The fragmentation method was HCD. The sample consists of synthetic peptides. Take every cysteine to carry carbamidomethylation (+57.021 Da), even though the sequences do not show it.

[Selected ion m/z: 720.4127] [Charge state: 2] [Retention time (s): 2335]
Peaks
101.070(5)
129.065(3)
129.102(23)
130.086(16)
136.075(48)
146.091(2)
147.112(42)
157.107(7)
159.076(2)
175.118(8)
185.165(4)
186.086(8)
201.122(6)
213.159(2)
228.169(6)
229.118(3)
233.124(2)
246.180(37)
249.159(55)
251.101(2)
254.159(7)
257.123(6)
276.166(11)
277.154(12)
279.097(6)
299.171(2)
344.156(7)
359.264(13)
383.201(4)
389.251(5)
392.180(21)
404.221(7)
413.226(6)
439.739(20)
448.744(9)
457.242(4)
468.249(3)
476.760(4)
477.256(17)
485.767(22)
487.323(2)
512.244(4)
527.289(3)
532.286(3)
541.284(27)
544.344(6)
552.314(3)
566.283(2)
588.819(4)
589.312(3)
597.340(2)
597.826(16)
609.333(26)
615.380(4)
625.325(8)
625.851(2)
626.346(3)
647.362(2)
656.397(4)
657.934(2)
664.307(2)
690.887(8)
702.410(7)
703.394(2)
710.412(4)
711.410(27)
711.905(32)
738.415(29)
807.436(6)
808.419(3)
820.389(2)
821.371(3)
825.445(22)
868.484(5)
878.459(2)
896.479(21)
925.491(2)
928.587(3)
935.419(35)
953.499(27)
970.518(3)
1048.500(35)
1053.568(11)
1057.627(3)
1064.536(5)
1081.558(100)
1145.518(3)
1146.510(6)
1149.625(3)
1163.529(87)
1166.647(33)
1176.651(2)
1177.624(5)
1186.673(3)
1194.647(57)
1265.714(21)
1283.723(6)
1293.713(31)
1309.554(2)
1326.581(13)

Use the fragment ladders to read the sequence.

For precursor m/z 720.4127 and charge 2+: neutral mass 1438.811 Da.

The y-ion series, read from the C-terminus, with a start of 19.018 (water plus a proton):
y1 147.112: +128.094 = K
y2 246.180: +99.068 = V
y3 359.264: +113.084 = L/I
y4 487.323: +128.059 = Q
y5 544.344: +57.021 = G
y6 615.380: +71.036 = A
y7 702.410: +87.030 = S
y9 928.587: +226.177 = perhaps L/I + L/I
y10 1057.627: +129.040 = E
y11 1186.673: +129.046 = E
y12 1283.723: +97.050 = P
Remainder from the last y ion to MH+: 156.10 = R

b ladder, starting at 1.007 for a proton, read from the N-terminus:
b2 254.159: +253.152 = a mass that would fit P + R
b3 383.201: +129.042 = E
b4 512.244: +129.043 = E
b5 625.325: +113.081 = L/I
b6 738.415: +113.090 = L/I
b7 825.445: +87.030 = S
b8 896.479: +71.034 = A
b9 953.499: +57.020 = G
b10 1081.558: +128.059 = Q
b11 1194.647: +113.089 = L/I
b12 1293.713: +99.066 = V
MH+ - H2O - last b ion: 128.09 = K

Peptide: RPEELLSAGQLVK | calculated mass: 1438.814 Da. The steps do not tell L from I, so the letters chosen there are not shown by the ladders.

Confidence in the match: 0.99
Fragment ions: 1081.558 -> b10, 1194.647 -> b11, 147.112 -> y1, 246.180 -> y2, 1166.647 -> a11, 711.905 -> parent-NH3^2, 1293.713 -> b12, 738.415 -> b6, 711.410 -> parent-H2O^2, 953.499 -> b9, 541.284 -> b10^2, 129.102 -> y1-H2O, 825.445 -> b7, 1265.714 -> y12-H2O, 896.479 -> b8, 439.739 -> b8-H2O^2, 477.256 -> b9^2, 130.086 -> y1-NH3, 597.826 -> b11^2, 359.264 -> y3, 1053.568 -> a10, 448.744 -> b8^2, 625.325 -> b5, 186.086 -> GQ internal, 254.159 -> b2, 344.156 -> SAGQ internal, 404.221 -> b7-H2O^2, 702.410 -> y7, 807.436 -> b7-H2O, 257.123 -> AGQ internal, 413.226 -> b7^2, 201.122 -> LS internal, 544.344 -> y5, 228.169 -> y2-H2O, 1283.723 -> y12, 101.070 -> Imm-Q, 868.484 -> a8, 1064.536 -> b10-NH3, 1177.624 -> b11-NH3, 383.201 -> b3, 512.244 -> b4, 185.165 -> LV-CO internal, 588.819 -> b11-H2O^2, 615.380 -> y6, 129.065 -> AG internal, 928.587 -> y9, 1186.673 -> y11, 1057.627 -> y10, 589.312 -> b11-NH3^2, 468.249 -> b9-H2O^2, 808.419 -> b7-NH3, 532.286 -> b10-H2O^2, 299.171 -> GQL internal, 213.159 -> LV internal, 878.459 -> b8-H2O, 647.362 -> b12^2, 159.076 -> SA internal, 487.323 -> y4, 1176.651 -> b11-H2O